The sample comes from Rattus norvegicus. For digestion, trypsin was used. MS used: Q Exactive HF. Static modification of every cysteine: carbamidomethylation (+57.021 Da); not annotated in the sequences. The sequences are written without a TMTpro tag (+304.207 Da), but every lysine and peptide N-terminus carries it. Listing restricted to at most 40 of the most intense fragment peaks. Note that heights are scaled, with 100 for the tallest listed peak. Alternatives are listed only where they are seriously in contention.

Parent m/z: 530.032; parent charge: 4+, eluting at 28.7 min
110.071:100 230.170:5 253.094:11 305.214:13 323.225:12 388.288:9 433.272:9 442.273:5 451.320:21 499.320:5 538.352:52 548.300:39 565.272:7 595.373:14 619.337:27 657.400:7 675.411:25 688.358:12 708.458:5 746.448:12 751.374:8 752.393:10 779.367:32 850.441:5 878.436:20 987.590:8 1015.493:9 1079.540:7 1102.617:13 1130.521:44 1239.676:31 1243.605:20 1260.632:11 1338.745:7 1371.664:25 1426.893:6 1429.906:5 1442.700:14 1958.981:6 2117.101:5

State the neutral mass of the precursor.
2116.099 Da, calculated as (m/z − 1.00728) × 4.

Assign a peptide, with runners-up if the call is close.
QDACVHDLQAHSK
Conf.: confident
Other candidates: none close

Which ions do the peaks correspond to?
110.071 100 immonium H
230.170 5 unassigned
253.094 11 int. HD
305.214 13 cleaved tag
323.225 12 unassigned
388.288 9 unassigned
433.272 9 b1
442.273 5 unassigned
451.320 21 y1
499.320 5 unassigned
538.352 52 y2
548.300 39 b2
565.272 7 unassigned
595.373 14 unassigned
619.337 27 b3
657.400 7 y3-18
675.411 25 y3
688.358 12 unassigned
708.458 5 unassigned
746.448 12 y4
751.374 8 a4
752.393 10 unassigned
779.367 32 b4
850.441 5 a5
878.436 20 b5
987.590 8 y6
1015.493 9 b6
1079.540 7 unassigned
1102.617 13 y7
1130.521 44 b7
1239.676 31 y8
1243.605 20 b8
1260.632 11 unassigned
1338.745 7 y9
1371.664 25 b9
1426.893 6 unassigned
1429.906 5 unassigned
1442.700 14 b10
1958.981 6 unassigned
2117.101 5 precursor

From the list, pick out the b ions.
b1, b2, b3, b4, b5, b6, b7, b8, b9 and b10.

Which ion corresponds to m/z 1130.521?
m/z 1130.521 is labelled b7, which refers to the first 7 residues (QDACVHD), charge 1+.